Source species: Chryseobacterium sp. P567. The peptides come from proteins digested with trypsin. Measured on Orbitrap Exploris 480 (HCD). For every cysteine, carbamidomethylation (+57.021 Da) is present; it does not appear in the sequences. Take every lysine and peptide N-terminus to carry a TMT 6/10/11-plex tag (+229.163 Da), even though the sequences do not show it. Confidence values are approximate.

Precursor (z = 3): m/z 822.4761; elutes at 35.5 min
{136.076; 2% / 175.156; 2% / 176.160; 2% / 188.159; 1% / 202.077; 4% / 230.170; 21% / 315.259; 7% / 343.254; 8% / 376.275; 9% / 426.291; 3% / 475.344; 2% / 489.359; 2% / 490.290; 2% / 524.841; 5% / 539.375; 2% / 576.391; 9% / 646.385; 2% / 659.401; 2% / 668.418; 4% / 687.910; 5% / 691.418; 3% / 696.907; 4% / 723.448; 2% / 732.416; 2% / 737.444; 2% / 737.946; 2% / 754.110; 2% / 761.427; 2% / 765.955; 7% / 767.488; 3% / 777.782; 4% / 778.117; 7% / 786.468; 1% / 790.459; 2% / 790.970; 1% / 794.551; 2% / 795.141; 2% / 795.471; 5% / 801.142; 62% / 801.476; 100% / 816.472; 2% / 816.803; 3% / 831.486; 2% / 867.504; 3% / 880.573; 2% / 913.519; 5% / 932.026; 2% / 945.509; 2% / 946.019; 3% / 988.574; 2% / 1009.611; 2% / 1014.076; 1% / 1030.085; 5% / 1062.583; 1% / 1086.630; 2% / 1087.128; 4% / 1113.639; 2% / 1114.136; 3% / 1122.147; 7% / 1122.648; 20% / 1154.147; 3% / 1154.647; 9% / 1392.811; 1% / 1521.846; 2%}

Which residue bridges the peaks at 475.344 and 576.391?
The two peaks differ by 101.047; this matches threonine (T), residue mass 101.048.

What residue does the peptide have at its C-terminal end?
That is lysine (K).

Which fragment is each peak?
230.17: tag ion; 315.26: a1; 343.25: b1; 376.28: y1; 426.29: b2-CH4SO; 475.34: y2; 490.29: b2; 524.84: y5++; 539.38: b3-CH4SO; 576.39: y3; 646.39: y7++; 668.42: b4-CH4SO; 691.42: y4; 696.91: y8++; 732.42: b4; 761.43: y9++; 767.49: b5-CH4SO; 801.14: prec-CH4SO+++; 801.48: prec-CH4SO+++ isotope; 816.47: prec-H2O+++; 816.80: prec-NH3+++; 831.49: b5; 867.50: y11++; 880.57: b6-CH4SO; 932.03: y12++; 945.51: b12++; 946.02: b12++ isotope; 988.57: y13++; 1009.61: b7-CH4SO; 1392.81: y8; 1521.85: y9

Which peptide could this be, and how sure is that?
#1 LM[Oxidation]LEVIETNEKDTVK, very strong, 99%

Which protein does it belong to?
Pyruvate kinase (pyk, A0A411DI40, Chryseobacterium indologenes), residues 131 to 145.

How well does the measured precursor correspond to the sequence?
Calculated m/z: 822.4762; error: -0.1 ppm.

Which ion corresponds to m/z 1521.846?
The annotation at m/z 1521.846 is y9, which stands for the last 9 residues (ETNEKDTVK), charge 1+.

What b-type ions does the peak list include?
b1, b2, b4, b5 and b12.